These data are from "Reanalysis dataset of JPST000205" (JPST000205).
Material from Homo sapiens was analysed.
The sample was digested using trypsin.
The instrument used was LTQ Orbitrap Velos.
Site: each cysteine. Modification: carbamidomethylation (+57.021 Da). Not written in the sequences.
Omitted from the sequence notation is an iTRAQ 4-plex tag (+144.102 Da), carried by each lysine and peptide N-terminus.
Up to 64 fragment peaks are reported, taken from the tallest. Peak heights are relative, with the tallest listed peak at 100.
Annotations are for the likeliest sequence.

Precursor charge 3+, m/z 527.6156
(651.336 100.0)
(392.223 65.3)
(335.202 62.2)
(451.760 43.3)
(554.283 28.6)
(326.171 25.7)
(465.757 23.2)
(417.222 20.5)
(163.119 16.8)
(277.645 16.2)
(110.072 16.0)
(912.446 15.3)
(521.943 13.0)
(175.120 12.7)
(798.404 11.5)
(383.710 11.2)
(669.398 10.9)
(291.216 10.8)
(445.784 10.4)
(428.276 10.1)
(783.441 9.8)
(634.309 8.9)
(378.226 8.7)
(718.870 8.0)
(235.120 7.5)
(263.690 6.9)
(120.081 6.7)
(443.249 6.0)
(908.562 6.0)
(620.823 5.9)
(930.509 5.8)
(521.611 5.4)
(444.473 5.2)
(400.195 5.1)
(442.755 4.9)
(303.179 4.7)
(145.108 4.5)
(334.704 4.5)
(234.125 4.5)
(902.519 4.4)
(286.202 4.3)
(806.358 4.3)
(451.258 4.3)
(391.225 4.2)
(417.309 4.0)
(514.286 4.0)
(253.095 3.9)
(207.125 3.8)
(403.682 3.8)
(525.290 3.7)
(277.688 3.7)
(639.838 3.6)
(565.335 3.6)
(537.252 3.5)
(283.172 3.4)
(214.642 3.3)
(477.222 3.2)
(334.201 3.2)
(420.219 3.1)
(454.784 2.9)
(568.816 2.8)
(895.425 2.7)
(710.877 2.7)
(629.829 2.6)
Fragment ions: 175.120 y1 +R; 303.179 y2 +Q; 417.222 y3 +N; 554.283 y4 +H; 277.645 y4^2; 651.336 y5 +P; 326.171 y5^2; 798.404 y6 +F; 912.446 y7 +N; 417.309 b1 +K; 277.688 b2^2 +H; 669.398 b3 +D; 335.202 b3^2; 783.441 b4 +N; 392.223 b4^2; 930.509 b5 +F; 465.757 b5^2; 514.286 b6^2 +P; 639.838 b8^2 +HN; 400.195 y3-NH3; 537.252 y4-NH3; 634.309 y5-NH3; 895.425 y7-NH3; 383.710 b4-NH3^2; 902.519 a5; 521.611 precursor-H2O^3; 521.943 precursor-NH3^3; 207.125 internal-PH-CO; 235.120 internal-PH; 253.095 internal-HD; 477.222 internal-PHNQ; 110.072 H immonium; 120.081 F immonium; 145.108 whole tag
Sequence: KHDNFPHNQR
Confidence: 99%
Modifications: only the fixed ones
Chemical formula: C63[13C]6H105N23[15N]2O18
Monoisotopic mass: 1579.8211 Da
Error: +2.4 ppm
Intensity explained: 72%
Bond coverage: 9 of 9
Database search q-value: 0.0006
Source protein: Translin-associated protein X (TSNAX, Q99598)
Protein positions: 14-23
Organism: Homo sapiens